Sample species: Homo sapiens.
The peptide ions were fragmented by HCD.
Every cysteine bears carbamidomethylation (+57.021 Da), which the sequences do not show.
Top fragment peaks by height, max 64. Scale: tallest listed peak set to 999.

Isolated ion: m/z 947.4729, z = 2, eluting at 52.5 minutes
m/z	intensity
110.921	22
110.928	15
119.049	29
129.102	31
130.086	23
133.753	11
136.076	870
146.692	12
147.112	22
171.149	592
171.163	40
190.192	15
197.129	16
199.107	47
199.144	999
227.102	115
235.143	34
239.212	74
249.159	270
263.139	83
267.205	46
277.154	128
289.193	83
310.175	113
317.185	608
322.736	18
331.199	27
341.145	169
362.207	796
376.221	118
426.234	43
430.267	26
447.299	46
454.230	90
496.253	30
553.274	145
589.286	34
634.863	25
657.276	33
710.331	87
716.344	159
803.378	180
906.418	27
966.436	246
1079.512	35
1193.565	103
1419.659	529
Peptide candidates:
  VVYLPENLYSYGWYK	confident, 99%
Formula: C94H128N18O24
Precursor mass error: -1.9 ppm
Matched intensity: 83%
Residues the ladder does not order: P5-E6
Ions assigned:
110.921	22	none
110.928	15	none
119.049	29	none
129.102	31	y1-H2O
130.086	23	y1-NH3
133.753	11	none
136.076	870	immonium Y
146.692	12	none
147.112	22	y1
171.149	592	a2
171.163	40	none
190.192	15	none
197.129	16	none
199.107	47	PE-CO internal
199.144	999	b2
227.102	115	PE internal
235.143	34	VY-CO internal
239.212	74	none
249.159	270	YL-CO internal
263.139	83	VY internal
267.205	46	none
277.154	128	YL internal
289.193	83	none
310.175	113	y2
317.185	608	none
322.736	18	none
331.199	27	none
341.145	169	PEN internal
362.207	796	b3
376.221	118	VYL internal
426.234	43	none
430.267	26	none
447.299	46	none
454.230	90	LPEN internal
496.253	30	y3
553.274	145	y4
589.286	34	none
634.863	25	none
657.276	33	none
710.331	87	y11++
716.344	159	y5
803.378	180	y6
906.418	27	none
966.436	246	y7
1079.512	35	y8
1193.565	103	y9
1419.659	529	y11